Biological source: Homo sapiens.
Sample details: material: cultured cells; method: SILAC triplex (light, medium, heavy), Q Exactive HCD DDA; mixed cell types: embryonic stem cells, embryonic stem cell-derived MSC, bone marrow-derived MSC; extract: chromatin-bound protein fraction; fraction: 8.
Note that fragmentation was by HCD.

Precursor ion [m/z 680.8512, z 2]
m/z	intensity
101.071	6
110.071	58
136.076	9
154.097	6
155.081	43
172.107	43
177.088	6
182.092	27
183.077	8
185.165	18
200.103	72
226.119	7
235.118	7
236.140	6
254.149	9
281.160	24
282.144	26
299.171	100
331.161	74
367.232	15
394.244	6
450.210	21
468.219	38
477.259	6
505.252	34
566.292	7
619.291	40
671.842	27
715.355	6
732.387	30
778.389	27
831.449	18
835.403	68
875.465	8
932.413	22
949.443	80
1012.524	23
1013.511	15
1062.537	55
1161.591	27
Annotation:
| m/z | ion |
|---|---|
| 177.088 | y2 +AS |
| 331.161 | y4 +PG |
| 468.219 | y5 +H |
| 778.389 | y8 +PNV |
| 835.403 | y9 +G |
| 949.443 | y10 +N |
| 1062.537 | y11 +I |
| 1161.591 | y12 +V |
| 200.103 | b2 +QA |
| 299.171 | b3 +V |
| 450.210 | y5-H2O |
| 932.413 | y10-NH3 |
| 182.092 | b2-H2O |
| 183.077 | b2-NH3 |
| 281.160 | b3-H2O |
| 282.144 | b3-NH3 |
| 394.244 | b4-H2O |
| 566.292 | b6-NH3 |
| 875.465 | b9-H2O |
| 1012.524 | b10-H2O |
| 1013.511 | b10-NH3 |
| 101.071 | a1 |
| 172.107 | a2 |
| 671.842 | precursor-H2O 2+ |
| 155.081 | GP internal |
| 226.119 | PGA internal |
| 235.118 | HP internal |
| 110.071 | immonium H |
Best candidate: QAVINGPNVHPGAS
Confidence in the match: 0.99
Mods: none
Formula: C58H93N19O19
Protein: DNA-directed RNA polymerase I subunit RPA1 (POLR1A, O95602)
Residues whose order the peaks leave open: Q1-A2, P7-V9, P11-G12, A13-S14